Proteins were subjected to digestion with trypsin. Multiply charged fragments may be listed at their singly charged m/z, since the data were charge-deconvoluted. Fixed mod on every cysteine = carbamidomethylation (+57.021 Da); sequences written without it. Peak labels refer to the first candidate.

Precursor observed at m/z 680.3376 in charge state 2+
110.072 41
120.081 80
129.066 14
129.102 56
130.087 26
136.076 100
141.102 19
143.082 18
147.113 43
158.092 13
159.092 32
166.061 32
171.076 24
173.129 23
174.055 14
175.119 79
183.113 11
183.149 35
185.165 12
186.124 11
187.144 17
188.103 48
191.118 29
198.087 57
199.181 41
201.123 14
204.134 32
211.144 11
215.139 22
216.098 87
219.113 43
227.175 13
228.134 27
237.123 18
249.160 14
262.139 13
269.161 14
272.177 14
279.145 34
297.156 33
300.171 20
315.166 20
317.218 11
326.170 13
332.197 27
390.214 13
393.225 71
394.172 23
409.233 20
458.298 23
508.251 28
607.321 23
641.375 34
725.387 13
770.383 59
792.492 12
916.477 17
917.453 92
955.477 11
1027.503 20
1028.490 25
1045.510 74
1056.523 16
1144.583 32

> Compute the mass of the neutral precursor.
Neutral mass = 2 × (m/z − 1.00728) = 1358.661 Da.

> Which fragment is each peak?
175.119 [y1]; 393.225 [y3]; 508.251 [y4]; 607.321 [y5]; 770.383 [y6]; 917.453 [y7]; 1045.510 [y8]; 1144.583 [y9]; 216.098 [b2]; 315.166 [b3]; 158.092 [y1-NH3]; 1027.503 [y8-H2O]; 1028.490 [y8-NH3]; 198.087 [b2-H2O]; 297.156 [b3-H2O]; 188.103 [a2]; 173.129 [int. TV-CO]; 183.113 [int. TV-H2O]; 191.118 [int. AF-CO]; 201.123 [int. TV]; 219.113 [int. AF]; 228.134 [int. VQ]; 120.081 [imm F]; 136.076 [imm Y]

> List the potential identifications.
{"NTVQFYVDAFR": "99%"}

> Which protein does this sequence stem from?
Mitochondrial ribosome-associated GTPase 2 (LOC118281016, A0A9R0E0G3, Spodoptera frugiperda), residues 40 to 50; the same sequence is also encoded elsewhere (other genes: 1).

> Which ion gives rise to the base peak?
The m/z 136.076 peak is imm Y, meaning the immonium ion of tyrosine.

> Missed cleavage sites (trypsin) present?
None.

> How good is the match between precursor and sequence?
Compared with the calculated m/z (680.3382), the error amounts to -0.9 ppm.